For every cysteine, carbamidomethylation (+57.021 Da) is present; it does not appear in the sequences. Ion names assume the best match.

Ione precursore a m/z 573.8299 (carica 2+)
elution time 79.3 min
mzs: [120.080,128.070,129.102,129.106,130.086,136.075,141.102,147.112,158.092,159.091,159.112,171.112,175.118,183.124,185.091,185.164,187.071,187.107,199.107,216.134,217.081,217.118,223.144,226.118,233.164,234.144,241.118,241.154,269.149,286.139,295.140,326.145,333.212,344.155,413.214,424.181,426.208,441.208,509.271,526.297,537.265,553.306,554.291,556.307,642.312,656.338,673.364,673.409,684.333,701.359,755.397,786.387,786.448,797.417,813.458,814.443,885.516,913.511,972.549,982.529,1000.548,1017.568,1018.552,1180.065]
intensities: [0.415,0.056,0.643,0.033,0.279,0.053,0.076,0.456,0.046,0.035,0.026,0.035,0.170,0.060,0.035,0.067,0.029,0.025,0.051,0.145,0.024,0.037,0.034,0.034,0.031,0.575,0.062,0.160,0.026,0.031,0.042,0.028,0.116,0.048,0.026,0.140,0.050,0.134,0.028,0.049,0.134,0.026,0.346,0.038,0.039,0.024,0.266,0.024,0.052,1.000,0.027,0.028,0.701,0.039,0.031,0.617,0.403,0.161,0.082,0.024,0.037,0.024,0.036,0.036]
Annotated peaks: y1 = 147.112, y2 = 234.144, y3 = 333.212, b1 = 183.124, b3 = 441.208, b4 = 554.291, b5 = 701.359, b6 = 814.443, b7 = 913.511, b8 = 1000.548, y1-H2O = 129.102, y1-NH3 = 130.086, y2-H2O = 216.134, y2-NH3 = 217.118, b2-NH3 = 295.140, b3-NH3 = 424.181, b4-NH3 = 537.265, b5-NH3 = 684.333, b6-NH3 = 797.417, b8-H2O = 982.529, a3 = 413.214, a4 = 526.297, a5 = 673.364, a6 = 786.448, a7 = 885.516, a8 = 972.549, int. VS-CO = 159.112, int. VS = 187.107, imm(F) = 120.080
Call: (+26.02)-REELFIVSK (probable)
Modifications: an acetaldehyde adduct on the N-terminus; Theoretical neutral mass: 1145.6445 Da; Intensity explained: 82%; Measured neutral mass: 1145.645 Da

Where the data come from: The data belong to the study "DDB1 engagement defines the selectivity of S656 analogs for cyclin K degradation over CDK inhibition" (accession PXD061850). Organism of origin: Homo sapiens. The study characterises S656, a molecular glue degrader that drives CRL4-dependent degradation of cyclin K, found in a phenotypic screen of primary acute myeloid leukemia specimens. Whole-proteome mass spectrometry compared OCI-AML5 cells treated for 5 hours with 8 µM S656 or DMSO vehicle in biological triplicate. The enzyme used for digestion was trypsin. Precursors were fragmented using HCD; instrument: Q Exactive HF.